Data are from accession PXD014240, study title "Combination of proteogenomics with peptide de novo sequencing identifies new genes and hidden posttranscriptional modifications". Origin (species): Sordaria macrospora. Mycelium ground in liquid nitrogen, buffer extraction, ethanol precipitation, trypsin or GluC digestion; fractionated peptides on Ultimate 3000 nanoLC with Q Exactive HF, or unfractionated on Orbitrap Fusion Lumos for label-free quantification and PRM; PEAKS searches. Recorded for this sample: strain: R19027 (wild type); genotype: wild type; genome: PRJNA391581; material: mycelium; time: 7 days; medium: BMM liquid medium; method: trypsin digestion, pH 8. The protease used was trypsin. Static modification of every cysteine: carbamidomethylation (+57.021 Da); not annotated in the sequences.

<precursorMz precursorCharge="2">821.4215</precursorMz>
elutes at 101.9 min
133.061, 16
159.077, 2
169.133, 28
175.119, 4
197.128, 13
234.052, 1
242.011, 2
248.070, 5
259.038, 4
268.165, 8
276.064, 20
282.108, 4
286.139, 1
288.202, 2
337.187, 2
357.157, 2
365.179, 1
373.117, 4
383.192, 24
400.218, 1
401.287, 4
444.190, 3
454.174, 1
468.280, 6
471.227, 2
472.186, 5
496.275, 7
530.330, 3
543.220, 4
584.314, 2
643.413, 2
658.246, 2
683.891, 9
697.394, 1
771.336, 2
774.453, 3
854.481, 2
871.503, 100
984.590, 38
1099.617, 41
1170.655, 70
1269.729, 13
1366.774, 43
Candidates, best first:
  DCPVADLPMLEILR, high
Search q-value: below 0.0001
From protein: Imidazole glycerol phosphate synthase hisHF (SMACR_06935, A0A8S8ZRT9)
Residues: 301-314
Species: Sordaria macrospora
Precursor neutral mass: 1640.828 Da
Fragment assignments: 169.13 -> internal PV-28 | 175.12 -> y(1) | 197.13 -> internal PV | 248.07 -> a(2) | 268.17 -> internal PVA | 276.06 -> b(2) | 286.14 -> internal VAD | 288.20 -> y(2) | 357.16 -> internal CPV | 373.12 -> b(3) | 383.19 -> internal PVAD | 401.29 -> y(3) | 444.19 -> a(4) | 454.17 -> b(4)-18 | 471.23 -> internal PMLE | 472.19 -> b(4) | 496.28 -> internal PVADL | 530.33 -> y(4) | 543.22 -> b(5) | 584.31 -> internal PMLEI | 643.41 -> y(5) | 658.25 -> b(6) | 683.89 -> y(12)^2 | 697.39 -> internal PMLEIL | 771.34 -> b(7) | 774.45 -> y(6) | 854.48 -> y(7)-17 | 871.50 -> y(7) | 984.59 -> y(8) | 1099.62 -> y(9) | 1170.66 -> y(10) | 1269.73 -> y(11) | 1366.77 -> y(12)